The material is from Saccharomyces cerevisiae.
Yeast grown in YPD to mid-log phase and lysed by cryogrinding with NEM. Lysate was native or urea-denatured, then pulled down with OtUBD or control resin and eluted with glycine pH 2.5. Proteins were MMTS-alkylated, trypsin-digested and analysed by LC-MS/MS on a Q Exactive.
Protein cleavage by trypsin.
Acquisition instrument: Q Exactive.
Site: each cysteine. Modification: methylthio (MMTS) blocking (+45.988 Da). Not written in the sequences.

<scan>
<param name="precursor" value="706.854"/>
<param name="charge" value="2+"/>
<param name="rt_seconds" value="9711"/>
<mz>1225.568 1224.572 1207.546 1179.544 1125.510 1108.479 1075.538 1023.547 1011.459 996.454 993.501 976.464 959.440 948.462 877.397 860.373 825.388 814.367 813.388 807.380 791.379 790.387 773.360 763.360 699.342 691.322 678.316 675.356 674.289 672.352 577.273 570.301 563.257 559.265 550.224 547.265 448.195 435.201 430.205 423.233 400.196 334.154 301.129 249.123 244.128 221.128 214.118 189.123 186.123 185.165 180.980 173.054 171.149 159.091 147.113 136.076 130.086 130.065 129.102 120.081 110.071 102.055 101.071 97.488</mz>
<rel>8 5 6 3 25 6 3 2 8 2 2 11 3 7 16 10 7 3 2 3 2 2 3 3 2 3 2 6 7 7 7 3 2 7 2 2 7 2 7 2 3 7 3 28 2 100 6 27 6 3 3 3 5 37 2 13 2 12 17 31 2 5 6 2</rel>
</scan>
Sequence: TFWDKFWNVVA, 99%
Monoisotopic mass: 1411.6925 Da; Organism: Saccharomyces cerevisiae; Precursor neutral mass: 1411.693 Da; Order taken from the database: T1-F2, V10-A11
Peak assignments:
a2 221.128
immonium W 159.091
immonium F 120.081
b2 249.123
y2 189.123
b8 1125.510
b7 1011.459
b9+i 1225.568
int(FW) 334.154
b6 825.388
int(FWDK) 577.273
int(FWN) 448.195
int(WDK) 430.205
b9-NH3 1207.546
b8-NH3 1108.479
int(NV-CO) 186.123
int(NV) 214.118
b9 1224.572
b6-H2O 807.380
int(WN) 301.129
int(WNV) 400.196
b8^2 563.257
int(FWNV) 547.265
b4 550.224
b5 678.316
b3 435.201
int(DK) 244.128